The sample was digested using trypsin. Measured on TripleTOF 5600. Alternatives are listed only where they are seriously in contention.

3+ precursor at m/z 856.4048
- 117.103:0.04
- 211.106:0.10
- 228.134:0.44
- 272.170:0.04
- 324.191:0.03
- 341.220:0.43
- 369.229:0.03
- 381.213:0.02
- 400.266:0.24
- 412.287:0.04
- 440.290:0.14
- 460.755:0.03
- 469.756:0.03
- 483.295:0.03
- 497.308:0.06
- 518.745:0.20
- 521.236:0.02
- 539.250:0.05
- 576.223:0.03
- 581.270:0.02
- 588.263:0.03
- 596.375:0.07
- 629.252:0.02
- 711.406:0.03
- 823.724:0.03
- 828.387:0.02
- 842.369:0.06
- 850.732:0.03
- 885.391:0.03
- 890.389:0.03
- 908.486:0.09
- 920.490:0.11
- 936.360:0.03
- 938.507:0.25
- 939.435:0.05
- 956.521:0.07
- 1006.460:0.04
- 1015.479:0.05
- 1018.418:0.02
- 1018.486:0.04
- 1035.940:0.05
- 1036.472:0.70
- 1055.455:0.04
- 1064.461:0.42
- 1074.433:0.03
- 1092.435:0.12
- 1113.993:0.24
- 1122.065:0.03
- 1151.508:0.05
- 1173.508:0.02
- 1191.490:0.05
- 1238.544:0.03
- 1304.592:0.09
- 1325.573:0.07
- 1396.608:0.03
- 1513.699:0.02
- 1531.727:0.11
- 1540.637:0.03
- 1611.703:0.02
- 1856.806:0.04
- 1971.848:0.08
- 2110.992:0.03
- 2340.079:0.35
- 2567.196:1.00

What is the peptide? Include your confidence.
1. VQLVGVDSSAAGSASSDPPSSST(ph)PRK | 90%

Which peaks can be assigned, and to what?
| m/z | ion |
|---|---|
| 211.106 | b2-17 |
| 228.134 | b2 |
| 324.191 | b3-17 |
| 341.220 | b3 |
| 400.266 | y3 |
| 440.290 | b4 |
| 469.756 | y9-98^2+ |
| 483.295 | y4-98 |
| 497.308 | b5 |
| 518.745 | y9^2+ |
| 581.270 | y4 |
| 596.375 | b6 |
| 711.406 | b7 |
| 842.369 | y7 |
| 850.732 | p-17^3+ |
| 885.391 | y18^2+ |
| 938.507 | b10-18 |
| 939.435 | y8 |
| 956.521 | b10 |
| 1015.479 | y22-98^2+ |
| 1018.486 | y9-18 |
| 1035.940 | y21^2+ |
| 1036.472 | y9 |
| 1055.455 | y22-18^2+ |
| 1064.461 | y22^2+ |
| 1113.993 | y23^2+ |
| 1151.508 | y10 |
| 1238.544 | y11 |
| 1325.573 | y12 |
| 1396.608 | y13 |
| 1513.699 | b17-18 |
| 1531.727 | b17 |
| 1540.637 | y15 |
| 1611.703 | y16 |
| 1856.806 | y19 |
| 1971.848 | y20 |
| 2340.079 | y24 |
| 2567.196 | p |